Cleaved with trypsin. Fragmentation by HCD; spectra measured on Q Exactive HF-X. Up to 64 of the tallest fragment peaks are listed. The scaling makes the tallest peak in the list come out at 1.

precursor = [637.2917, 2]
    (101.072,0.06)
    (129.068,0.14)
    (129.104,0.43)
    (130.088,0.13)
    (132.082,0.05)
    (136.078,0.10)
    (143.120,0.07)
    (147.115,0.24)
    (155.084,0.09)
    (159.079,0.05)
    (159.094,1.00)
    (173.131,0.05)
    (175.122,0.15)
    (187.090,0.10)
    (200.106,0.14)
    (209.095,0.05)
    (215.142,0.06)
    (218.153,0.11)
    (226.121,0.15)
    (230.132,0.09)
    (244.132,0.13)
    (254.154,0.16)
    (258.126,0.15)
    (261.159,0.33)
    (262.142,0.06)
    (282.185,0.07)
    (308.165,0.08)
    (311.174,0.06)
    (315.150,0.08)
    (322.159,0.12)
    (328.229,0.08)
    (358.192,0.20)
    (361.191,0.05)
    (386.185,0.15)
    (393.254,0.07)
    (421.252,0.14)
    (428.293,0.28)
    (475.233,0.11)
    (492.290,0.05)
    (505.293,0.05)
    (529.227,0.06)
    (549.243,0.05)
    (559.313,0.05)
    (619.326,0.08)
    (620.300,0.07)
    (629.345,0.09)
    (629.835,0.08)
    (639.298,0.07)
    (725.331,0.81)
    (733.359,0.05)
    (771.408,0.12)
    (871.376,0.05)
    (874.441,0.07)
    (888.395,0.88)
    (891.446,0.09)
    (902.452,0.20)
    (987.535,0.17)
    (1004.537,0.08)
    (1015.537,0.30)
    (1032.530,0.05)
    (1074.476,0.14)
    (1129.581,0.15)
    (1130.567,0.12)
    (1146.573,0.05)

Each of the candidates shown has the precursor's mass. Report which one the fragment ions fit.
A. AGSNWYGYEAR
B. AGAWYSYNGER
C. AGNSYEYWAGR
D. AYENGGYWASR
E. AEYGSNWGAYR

B fits best.

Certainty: very high, 99%
Ions assigned: 159.094 is imm W, 888.395 is y7+, 725.331 is y6+, 358.192 is a4+, 386.185 is b4+, 175.122 is y1+, 200.106 is b3+, 1074.476 is y8+, 129.068 is b2+, 475.233 is y4+, 136.078 is imm Y, 315.150 is int. GAW, 529.227 is y8-NH3++, 101.072 is a2+, 361.191 is y3+, 871.376 is y7-NH3+